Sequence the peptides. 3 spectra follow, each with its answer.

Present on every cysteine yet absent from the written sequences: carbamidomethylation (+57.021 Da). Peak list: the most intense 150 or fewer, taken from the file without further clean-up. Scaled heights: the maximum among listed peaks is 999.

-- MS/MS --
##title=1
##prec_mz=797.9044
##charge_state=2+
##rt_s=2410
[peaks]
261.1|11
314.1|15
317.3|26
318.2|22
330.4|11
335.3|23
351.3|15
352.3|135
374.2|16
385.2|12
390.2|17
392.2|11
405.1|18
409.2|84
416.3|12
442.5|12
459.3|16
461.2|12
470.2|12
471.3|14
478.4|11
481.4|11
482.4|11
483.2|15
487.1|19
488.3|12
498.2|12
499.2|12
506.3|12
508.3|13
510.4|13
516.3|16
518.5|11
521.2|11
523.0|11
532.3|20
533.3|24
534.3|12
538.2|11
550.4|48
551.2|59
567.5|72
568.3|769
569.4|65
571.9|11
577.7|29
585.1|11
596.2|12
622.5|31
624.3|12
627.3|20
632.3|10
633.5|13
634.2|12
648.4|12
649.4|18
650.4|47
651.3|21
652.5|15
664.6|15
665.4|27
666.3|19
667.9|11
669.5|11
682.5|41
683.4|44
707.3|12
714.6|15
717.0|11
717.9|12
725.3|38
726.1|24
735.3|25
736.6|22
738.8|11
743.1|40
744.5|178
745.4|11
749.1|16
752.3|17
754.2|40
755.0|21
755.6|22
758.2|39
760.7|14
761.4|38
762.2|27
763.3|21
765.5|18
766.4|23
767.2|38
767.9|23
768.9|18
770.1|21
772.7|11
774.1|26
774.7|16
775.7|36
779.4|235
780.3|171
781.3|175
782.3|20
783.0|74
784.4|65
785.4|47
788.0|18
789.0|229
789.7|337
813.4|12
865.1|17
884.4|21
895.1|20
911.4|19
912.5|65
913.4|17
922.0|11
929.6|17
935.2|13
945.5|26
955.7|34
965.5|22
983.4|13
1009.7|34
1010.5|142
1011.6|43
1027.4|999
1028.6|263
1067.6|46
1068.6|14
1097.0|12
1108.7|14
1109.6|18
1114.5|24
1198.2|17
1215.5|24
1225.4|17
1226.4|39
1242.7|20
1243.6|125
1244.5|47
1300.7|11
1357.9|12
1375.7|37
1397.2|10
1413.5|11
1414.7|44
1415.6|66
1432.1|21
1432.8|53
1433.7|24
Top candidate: R[Label:13C(6)]GPGLYYVDSEGNR[Label:13C(6)]
Reliability: firm, 99%
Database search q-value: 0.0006
Protein match: Proteasome subunit beta type-5 (Psmb5, O55234)
Observed mass: 1593.794 Da
Order taken from the database: G4-Y6, Y7-V8, S10-E11, G12-R14
Interpreted peaks: b3 = 317.3, y3-NH3 = 335.3, y3 = 352.3, y5-NH3 = 551.2, y5 = 568.3, y5 isotope = 569.4, b6 = 650.4, b6 isotope = 651.3, y6-H2O = 665.4, y6 = 683.4, prec-H2O++ = 789.0, b8 = 912.5, b8 isotope = 913.4, y8 = 945.5, b9-NH3 = 1010.5, b9-NH3 isotope = 1011.6, b9 = 1027.4, b9 isotope = 1028.6, b11 = 1243.6, b11 isotope = 1244.5, y12 = 1375.7, y13 = 1432.8, y13 isotope = 1433.7

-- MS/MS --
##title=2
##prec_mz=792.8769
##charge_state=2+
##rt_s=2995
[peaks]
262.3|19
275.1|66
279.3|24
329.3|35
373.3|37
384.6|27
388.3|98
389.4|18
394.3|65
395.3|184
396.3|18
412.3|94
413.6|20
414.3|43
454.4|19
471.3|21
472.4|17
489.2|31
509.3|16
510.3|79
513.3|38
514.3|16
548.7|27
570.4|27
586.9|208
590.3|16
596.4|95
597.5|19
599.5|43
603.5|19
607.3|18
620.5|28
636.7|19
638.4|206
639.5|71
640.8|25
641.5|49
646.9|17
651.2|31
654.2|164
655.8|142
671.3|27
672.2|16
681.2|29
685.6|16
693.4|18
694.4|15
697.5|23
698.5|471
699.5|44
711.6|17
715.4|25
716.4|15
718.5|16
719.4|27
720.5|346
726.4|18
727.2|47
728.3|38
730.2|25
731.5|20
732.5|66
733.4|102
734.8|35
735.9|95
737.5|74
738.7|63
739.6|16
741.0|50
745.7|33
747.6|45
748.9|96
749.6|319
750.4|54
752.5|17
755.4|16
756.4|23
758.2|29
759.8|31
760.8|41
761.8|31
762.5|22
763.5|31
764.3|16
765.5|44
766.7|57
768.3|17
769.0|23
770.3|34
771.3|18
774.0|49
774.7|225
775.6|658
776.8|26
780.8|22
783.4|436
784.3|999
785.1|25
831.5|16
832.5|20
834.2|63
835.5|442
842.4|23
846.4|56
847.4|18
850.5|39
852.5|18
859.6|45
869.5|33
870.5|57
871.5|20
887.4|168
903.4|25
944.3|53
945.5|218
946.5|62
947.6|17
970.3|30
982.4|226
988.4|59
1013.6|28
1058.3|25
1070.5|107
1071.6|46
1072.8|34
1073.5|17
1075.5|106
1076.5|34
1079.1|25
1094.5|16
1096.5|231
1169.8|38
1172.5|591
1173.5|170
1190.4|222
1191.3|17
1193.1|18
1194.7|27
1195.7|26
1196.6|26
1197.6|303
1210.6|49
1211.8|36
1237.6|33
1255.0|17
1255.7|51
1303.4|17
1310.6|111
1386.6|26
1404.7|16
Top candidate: NCLTNFHGMDLTR[Label:13C(6)]
Reliability: good, 90%
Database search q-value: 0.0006
Observed mass: 1583.739 Da
Order taken from the database: L11-R13
Interpreted peaks: b2 = 275.1, b3 = 388.3, b3 isotope = 389.4, y3 = 395.3, y3 isotope = 396.3, b4 = 489.2, y4 = 510.3, b10-H2O++ = 586.9, y5 = 641.5, y11++ = 655.8, y6 = 698.5, y6 isotope = 699.5, b6-NH3 = 733.4, y12++ = 735.9, b6 = 750.4, prec-H2O++ = 784.3, y7 = 835.5, b7-NH3 = 870.5, b7-NH3 isotope = 871.5, b7 = 887.4, b8 = 944.3, y8 = 982.4, b9-NH3 = 1058.3, b9 = 1075.5, b9 isotope = 1076.5, y9 = 1096.5, b10-H2O = 1172.5, b10-H2O isotope = 1173.5, b10 = 1190.4, b10 isotope = 1191.3, y10 = 1197.6, y11 = 1310.6, b12-H2O = 1386.6

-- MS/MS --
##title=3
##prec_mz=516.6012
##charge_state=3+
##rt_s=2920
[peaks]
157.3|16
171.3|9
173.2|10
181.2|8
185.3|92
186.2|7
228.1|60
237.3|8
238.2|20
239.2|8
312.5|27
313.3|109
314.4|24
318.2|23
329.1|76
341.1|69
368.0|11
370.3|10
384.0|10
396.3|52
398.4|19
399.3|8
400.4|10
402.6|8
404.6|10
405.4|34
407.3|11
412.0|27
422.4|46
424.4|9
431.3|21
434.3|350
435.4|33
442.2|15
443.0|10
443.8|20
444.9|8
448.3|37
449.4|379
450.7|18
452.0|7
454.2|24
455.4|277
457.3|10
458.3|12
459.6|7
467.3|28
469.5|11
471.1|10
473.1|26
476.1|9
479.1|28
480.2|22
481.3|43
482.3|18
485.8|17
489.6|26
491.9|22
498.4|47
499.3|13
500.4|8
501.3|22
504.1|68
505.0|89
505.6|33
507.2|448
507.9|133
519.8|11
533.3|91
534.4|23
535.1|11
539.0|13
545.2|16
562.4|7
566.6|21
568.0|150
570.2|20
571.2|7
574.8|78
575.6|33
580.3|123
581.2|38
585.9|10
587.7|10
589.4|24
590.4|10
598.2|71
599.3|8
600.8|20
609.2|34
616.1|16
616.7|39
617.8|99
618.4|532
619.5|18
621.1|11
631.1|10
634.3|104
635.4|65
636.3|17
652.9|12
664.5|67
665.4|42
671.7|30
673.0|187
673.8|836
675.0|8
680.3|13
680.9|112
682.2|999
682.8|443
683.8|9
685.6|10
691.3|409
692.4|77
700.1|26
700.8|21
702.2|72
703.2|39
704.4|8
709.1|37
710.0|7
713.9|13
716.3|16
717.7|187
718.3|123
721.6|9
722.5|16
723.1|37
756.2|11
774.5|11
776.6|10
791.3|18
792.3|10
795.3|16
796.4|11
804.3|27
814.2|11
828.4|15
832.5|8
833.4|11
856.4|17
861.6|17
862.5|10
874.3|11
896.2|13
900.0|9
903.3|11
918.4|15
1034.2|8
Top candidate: LAQSNGWGVMVSHR[Label:13C(6)]
Reliability: firm, 99%
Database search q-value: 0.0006
Observed mass: 1546.782 Da
Order taken from the database: N5-W7, G8-V11, S12-R14
Interpreted peaks: b2 = 185.3, b3 = 313.3, y7++ = 396.3, y3 = 405.4, y12+++ = 455.4, y10++ = 574.8, y11++ = 618.4, y12++ = 682.2, y13++ = 717.7

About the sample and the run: Derived from Mus musculus. Proteolysis: trypsin. The experiment used LTQ Orbitrap as its mass spectrometer. Fragment tolerance: 0.5 m/z.